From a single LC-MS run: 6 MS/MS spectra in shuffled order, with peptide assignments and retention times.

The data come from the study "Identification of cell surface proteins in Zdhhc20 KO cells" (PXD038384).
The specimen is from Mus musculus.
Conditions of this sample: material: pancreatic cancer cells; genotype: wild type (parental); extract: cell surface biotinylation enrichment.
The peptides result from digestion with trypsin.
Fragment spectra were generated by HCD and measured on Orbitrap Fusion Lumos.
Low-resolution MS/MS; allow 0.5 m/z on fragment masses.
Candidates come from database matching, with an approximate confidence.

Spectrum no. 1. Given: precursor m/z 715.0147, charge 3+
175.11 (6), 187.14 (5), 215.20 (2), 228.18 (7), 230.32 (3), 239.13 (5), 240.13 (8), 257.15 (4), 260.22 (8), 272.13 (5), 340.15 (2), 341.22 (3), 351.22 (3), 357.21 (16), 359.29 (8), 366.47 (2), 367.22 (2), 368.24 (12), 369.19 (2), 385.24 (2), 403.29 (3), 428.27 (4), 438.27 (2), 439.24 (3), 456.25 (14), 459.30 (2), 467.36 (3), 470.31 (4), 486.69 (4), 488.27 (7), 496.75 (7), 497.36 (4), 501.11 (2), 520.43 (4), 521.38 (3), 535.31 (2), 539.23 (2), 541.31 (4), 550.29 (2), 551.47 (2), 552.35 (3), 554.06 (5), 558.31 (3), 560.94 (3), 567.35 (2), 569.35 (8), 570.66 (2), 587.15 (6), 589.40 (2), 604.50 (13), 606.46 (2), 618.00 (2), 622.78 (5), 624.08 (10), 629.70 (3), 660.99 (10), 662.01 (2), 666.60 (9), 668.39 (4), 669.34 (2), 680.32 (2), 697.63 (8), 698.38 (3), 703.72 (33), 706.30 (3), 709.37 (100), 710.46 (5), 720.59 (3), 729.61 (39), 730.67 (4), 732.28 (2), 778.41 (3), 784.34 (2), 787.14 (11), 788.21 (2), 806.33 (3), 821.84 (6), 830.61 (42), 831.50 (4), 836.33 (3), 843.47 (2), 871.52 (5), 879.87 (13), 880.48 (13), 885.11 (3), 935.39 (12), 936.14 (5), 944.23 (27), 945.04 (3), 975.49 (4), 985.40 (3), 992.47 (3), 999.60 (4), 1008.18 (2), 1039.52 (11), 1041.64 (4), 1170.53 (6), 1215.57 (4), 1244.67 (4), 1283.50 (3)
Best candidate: QQQVSDHISQPYGSEQRR
Reliability: 99%
Runners-up: none
Peaks accounted for:
175.11 y1
239.13 b2-H2O
257.15 b2
357.21 a3
368.24 b3-NH3 or y9-H2O+++
385.24 b3
456.25 a4
459.30 y3
560.94 y9++
604.50 y10++
660.99 y11++
666.60 y17-H2O+++
709.37 parent-H2O+++
729.61 y12++
732.28 y6
787.14 y13++
830.61 y14++
879.87 y15++
935.39 y16-H2O++ or y16-NH3++
944.23 y16++
992.47 y8
1008.18 y17++
Recorded at 12.8 min

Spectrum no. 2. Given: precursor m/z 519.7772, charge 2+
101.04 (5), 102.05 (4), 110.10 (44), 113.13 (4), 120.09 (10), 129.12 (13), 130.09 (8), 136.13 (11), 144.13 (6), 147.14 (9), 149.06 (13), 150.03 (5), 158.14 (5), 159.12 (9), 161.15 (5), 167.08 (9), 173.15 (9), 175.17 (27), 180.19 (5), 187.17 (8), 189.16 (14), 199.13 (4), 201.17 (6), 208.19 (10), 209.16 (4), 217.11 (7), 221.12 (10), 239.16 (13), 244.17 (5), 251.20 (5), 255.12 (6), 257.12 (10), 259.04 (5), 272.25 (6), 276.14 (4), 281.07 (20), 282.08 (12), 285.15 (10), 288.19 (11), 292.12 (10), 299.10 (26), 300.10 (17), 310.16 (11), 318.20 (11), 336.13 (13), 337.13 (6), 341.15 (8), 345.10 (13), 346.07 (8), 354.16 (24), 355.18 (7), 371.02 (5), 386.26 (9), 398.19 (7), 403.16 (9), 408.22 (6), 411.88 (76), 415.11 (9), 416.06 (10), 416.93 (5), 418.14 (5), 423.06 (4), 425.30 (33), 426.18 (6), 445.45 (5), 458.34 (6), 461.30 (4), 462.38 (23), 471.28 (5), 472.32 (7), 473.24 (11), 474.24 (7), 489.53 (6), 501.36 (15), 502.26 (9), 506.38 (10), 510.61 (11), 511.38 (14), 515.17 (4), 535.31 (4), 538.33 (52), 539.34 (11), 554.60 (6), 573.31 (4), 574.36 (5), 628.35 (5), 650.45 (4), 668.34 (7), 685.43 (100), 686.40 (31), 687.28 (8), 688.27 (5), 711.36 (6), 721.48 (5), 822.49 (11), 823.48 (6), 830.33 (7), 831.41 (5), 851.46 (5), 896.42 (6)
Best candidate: DTHFLHLR
Reliability: 99%
Runners-up: none
Peaks accounted for:
110.10 immonium H
120.09 immonium F
158.14 y1-NH3
175.17 y1
189.16 a2
199.13 b2-H2O
217.11 b2
288.19 y2
336.13 b3-H2O
354.16 b3
355.18 b3 M+1
408.22 y3-NH3
411.88 y6++
425.30 y3
426.18 y3 M+1
462.38 y7++
473.24 a4
501.36 b4
538.33 y4
539.34 y4 M+1
685.43 y5
686.40 y5 M+1
822.49 y6
823.48 y6 M+1
Recorded at 19.8 min

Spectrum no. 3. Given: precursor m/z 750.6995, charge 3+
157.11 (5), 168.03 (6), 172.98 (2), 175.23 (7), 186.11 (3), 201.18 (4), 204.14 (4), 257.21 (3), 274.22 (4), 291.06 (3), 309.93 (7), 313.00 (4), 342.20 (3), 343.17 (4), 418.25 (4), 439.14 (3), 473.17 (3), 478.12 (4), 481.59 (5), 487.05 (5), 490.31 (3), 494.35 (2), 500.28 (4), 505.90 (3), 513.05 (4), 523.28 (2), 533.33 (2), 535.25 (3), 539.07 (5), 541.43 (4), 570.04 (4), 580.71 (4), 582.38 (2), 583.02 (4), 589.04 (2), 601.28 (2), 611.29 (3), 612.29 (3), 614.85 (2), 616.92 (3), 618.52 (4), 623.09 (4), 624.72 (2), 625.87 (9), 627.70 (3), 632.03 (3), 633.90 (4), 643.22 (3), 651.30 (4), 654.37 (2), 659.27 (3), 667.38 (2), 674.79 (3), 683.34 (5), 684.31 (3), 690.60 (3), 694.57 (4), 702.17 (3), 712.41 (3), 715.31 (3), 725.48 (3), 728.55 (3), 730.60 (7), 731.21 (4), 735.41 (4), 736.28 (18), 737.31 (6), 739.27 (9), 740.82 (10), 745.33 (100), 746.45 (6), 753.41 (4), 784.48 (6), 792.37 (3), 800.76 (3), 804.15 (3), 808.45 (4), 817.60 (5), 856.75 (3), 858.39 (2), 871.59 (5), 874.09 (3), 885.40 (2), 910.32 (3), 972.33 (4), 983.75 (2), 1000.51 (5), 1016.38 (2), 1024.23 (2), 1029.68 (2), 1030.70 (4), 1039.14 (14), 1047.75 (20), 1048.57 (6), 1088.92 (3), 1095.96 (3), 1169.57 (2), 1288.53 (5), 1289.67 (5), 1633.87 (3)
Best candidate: RQQQAATSESSNQSETSVRR
Reliability: 98%
Runners-up: none
Peaks accounted for:
175.23 y1
257.21 a2
541.43 b4
582.38 y10++
612.29 b5
618.52 y5
625.87 y11++
683.34 b6
684.31 b6 M+1
690.60 y12++
871.59 b8
1000.51 b9
1047.75 y19++
1288.53 b12
1289.67 b12 M+1
Recorded at 6.8 min

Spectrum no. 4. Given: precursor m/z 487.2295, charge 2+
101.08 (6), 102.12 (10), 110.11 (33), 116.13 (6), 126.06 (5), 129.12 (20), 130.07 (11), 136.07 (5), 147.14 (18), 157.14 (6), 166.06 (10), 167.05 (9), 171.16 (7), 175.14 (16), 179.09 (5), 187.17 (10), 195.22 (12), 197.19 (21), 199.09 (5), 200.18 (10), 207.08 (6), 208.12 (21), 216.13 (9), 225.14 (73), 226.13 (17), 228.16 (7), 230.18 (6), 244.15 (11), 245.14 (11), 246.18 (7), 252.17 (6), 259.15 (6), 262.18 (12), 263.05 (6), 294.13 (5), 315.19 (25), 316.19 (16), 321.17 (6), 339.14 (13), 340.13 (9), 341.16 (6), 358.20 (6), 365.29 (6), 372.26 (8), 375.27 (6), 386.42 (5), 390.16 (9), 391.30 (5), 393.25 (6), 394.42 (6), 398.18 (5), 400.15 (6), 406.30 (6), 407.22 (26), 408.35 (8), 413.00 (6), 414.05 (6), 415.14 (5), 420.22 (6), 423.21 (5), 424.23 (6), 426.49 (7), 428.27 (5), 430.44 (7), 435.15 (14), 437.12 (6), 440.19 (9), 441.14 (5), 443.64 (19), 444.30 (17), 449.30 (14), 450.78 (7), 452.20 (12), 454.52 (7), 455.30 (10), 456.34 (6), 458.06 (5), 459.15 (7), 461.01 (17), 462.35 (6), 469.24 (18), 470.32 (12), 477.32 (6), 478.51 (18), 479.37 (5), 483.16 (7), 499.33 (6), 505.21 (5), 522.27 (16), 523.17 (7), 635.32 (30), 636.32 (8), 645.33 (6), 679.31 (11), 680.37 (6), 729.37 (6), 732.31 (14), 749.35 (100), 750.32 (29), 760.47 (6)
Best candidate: SHNLDMTR
Reliability: 99%
Runners-up: none
Peaks accounted for:
110.11 immonium H
157.14 y1-H2O
175.14 y1
197.19 a2
207.08 b2-H2O
225.14 b2
259.15 y2-NH3
321.17 b3-H2O
339.14 b3
390.16 y3-NH3
407.22 y3
408.35 y3 M+1
452.20 b4
478.51 parent-H2O++
505.21 y4-NH3
522.27 y4
523.17 y4 M+1
635.32 y5
636.32 y5 M+1
732.31 y6-NH3
749.35 y6
750.32 y6 M+1
Recorded at 9.7 min

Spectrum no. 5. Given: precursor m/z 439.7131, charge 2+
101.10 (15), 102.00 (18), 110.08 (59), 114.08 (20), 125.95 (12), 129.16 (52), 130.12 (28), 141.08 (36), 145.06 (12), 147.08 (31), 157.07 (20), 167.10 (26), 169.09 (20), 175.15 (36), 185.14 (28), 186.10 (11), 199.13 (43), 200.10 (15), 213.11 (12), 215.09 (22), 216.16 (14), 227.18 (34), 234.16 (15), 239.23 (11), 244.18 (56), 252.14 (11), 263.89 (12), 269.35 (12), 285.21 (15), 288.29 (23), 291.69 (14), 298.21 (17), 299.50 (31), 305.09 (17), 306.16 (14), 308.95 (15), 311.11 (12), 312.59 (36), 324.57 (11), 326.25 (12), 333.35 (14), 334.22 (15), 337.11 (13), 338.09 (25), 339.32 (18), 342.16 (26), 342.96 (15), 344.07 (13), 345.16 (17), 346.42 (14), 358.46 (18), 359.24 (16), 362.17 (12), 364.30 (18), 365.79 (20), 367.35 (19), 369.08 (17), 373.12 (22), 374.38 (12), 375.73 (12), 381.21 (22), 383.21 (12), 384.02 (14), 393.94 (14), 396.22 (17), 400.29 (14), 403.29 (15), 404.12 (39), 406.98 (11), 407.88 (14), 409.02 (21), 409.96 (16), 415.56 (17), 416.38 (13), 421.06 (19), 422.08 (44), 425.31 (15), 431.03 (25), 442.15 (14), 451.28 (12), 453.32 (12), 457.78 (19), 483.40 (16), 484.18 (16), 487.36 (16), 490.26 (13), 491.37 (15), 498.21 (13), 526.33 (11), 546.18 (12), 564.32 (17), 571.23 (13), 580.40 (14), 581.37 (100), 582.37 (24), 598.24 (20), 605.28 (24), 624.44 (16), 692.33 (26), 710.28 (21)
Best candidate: APEPCHPK
Reliability: 99%
Runners-up: none
Peaks accounted for:
110.08 immonium H
129.16 y1-H2O
141.08 a2
147.08 y1
169.09 b2
244.18 y2
298.21 b3
381.21 y3
404.12 y7++
498.21 b5
581.37 y5
582.37 y5 M+1
710.28 y6
Recorded at 5.9 min

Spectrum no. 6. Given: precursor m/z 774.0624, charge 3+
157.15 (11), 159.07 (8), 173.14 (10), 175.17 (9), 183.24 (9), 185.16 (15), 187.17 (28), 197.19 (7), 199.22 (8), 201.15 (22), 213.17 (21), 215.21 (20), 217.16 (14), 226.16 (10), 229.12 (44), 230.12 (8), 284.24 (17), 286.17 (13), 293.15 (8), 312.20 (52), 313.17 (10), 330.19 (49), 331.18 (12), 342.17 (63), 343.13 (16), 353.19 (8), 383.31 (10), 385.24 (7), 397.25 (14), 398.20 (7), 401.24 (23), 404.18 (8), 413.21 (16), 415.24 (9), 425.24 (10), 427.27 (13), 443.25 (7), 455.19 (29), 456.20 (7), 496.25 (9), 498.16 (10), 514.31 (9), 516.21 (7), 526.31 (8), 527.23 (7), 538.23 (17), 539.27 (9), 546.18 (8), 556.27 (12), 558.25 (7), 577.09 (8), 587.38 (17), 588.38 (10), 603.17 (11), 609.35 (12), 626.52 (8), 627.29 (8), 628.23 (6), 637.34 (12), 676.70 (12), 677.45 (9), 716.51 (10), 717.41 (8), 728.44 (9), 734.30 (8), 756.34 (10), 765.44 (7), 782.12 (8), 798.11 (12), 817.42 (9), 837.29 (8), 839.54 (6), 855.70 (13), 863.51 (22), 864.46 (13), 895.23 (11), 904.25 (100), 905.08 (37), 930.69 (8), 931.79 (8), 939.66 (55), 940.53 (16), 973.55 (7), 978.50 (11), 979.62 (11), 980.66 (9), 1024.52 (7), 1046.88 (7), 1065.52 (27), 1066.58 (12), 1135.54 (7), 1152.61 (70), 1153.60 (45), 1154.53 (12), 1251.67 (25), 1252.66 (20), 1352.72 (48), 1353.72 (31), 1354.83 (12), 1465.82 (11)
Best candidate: IDTIAPDEITVSSDFEARNVK
Reliability: 99%
Runners-up: none
Peaks accounted for:
201.15 a2
229.12 b2
312.20 b3-H2O
330.19 b3
342.17 y3-H2O
415.24 a4
425.24 b4-H2O
443.25 b4
496.25 b5-H2O
514.31 b5
516.21 y4
526.31 b10-H2O++ or y14-H2O+++
577.09 y10++
587.38 y5
626.52 y11++
716.51 y6
798.11 y14++
855.70 y15++
863.51 y7
864.46 y7 M+1
904.25 y16++
939.66 y17++
978.50 y8
1046.88 y19++
1065.52 y9
1066.58 y9 M+1
1135.54 y10-NH3
1152.61 y10
1153.60 y10 M+1
1251.67 y11
1252.66 y11 M+1
1352.72 y12
1353.72 y12 M+1
1465.82 y13
Recorded at 29.8 min